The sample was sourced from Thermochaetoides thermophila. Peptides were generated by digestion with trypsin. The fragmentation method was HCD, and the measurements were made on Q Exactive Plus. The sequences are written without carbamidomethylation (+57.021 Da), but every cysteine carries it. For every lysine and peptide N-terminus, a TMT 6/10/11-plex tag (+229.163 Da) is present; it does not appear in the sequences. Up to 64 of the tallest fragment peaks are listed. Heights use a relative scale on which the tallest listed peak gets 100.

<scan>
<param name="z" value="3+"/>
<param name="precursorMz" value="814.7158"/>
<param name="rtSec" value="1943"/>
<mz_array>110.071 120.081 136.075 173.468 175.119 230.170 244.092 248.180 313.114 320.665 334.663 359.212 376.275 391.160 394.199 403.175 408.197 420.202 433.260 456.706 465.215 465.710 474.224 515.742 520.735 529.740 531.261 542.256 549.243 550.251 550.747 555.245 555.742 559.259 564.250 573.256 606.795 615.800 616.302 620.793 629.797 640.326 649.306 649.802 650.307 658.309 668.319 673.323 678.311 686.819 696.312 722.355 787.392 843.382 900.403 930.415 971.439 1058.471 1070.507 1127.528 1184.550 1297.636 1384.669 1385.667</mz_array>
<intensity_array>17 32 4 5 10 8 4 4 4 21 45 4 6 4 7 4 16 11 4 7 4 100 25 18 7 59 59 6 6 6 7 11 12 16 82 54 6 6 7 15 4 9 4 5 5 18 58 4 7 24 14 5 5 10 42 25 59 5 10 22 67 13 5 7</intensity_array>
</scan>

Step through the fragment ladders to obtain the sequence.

The precursor m/z of 814.7158 at charge 3+ translates to a neutral mass of 2441.126 Da.

For the y series, read from the C-terminus and start from water plus a proton (19.018):
y1 175.119: +156.101 = R
y3 420.202: +245.083 = tentatively M + N, order unknown
y4 549.243: +129.041 = E
y5 696.312: +147.069 = F
y6 843.382: +147.070 = F
y7 900.403: +57.021 = G
y8 971.439: +71.036 = A
y9 1070.507: +99.068 = V
y10 1127.528: +57.021 = G
y11 1184.550: +57.022 = G
y12 1297.636: +113.086 = L/I
y13 1384.669: +87.033 = S
Remaining mass between the last y ion and MH+: 1057.46 = an open gap

b series, N-terminal residue first, counted from a proton (1.007):
b1 359.212: +358.205 = E with the terminal +229.16
b3 531.261: +172.049 = tentatively D + G, order unknown
b4 668.319: +137.058 = H
b6 930.415: +262.096 = tentatively D + F, or M + M, order unknown
b7 1058.471: +128.056 = Q

Partial sequence: E<172.049>H<262.096>QSLGGVAGFFE<245.083>R. L stands for leucine or isoleucine, which have the same mass.

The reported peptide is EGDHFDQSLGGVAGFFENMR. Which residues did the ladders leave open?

172.049 = GD (calculated 172.048)
262.096 = FD (calculated 262.095)
245.083 = NM (calculated 245.083)
Calculated mass 2441.127 Da; observed 2441.126 Da.

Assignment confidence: 0.99
Fragment ions: {"H immonium": 110.071, "F immonium": 120.081, "y1+": 175.119, "cleaved tag": 230.170, "internal DQ": 244.092, "b4++": 334.663, "b1+": 359.212, "internal FDQ": 391.160, "y3-NH3+": 403.175, "b5++": 408.197, "y3+": 420.202, "b6-H2O++": 456.706, "b6++": 465.710, "b7-H2O++": 520.735, "b7++": 529.740, "b3+": 531.261, "y4+": 549.243, "b8-H2O++": 564.250, "b8++": 573.256, "b9-H2O++": 620.793, "b9++": 629.797, "a4+": 640.326, "b10-H2O++": 649.306, "b10-NH3++": 649.802, "b4-H2O+": 650.307, "b10++": 658.309, "b4+": 668.319, "b11++": 686.819, "y5+": 696.312, "y6+": 843.382, "y7+": 900.403, "b6+": 930.415, "y8+": 971.439, "b7+": 1058.471, "y9+": 1070.507, "y10+": 1127.528, "y11+": 1184.550, "y12+": 1297.636, "y13+": 1384.669, "y13+ M+1": 1385.667}